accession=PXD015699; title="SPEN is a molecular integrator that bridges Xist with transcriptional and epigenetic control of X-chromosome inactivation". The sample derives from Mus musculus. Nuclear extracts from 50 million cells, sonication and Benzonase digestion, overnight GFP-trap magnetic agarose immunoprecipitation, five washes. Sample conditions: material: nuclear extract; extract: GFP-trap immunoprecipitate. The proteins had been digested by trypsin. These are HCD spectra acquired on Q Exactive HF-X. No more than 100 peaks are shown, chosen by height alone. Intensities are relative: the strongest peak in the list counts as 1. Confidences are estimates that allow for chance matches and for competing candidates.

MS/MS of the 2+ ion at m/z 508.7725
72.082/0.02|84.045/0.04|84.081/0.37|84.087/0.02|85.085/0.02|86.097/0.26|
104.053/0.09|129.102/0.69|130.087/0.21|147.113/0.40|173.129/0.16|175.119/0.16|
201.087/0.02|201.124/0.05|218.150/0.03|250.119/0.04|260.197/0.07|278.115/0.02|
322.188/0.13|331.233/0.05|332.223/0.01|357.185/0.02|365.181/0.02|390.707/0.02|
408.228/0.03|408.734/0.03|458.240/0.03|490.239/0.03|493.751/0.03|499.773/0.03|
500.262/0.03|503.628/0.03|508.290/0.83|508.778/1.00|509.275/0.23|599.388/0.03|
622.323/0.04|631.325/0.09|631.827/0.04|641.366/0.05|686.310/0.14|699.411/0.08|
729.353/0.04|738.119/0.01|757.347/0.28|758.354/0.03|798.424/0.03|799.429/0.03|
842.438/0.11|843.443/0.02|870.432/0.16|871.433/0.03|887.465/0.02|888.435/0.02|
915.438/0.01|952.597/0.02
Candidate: AEREAEALK (prob. 99%)
PTMs: none | Calculated monoisotopic mass: 1015.5298 Da | Error: +0.6 ppm | Share of listed intensity explained: 46% | Bond coverage: 5 of 8 | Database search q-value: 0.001 | Measured neutral mass: 1015.530 Da | Order taken from the database: A1-E2, E4-E6
Ions assigned:
84.045 → imm E-H2O
84.081 → imm K-NH3
85.085 → imm K-NH3 iso1
86.097 → imm L/I
129.102 → y1-H2O
130.087 → y1-NH3
147.113 → y1
201.087 → b2
260.197 → y2
331.233 → y3
357.185 → b3
500.262 → precursor-NH3²⁺
686.310 → b6
729.353 → a7
757.347 → b7
758.354 → b7 iso1
842.438 → a8
843.443 → a8 iso1
870.432 → b8
871.433 → b8 iso1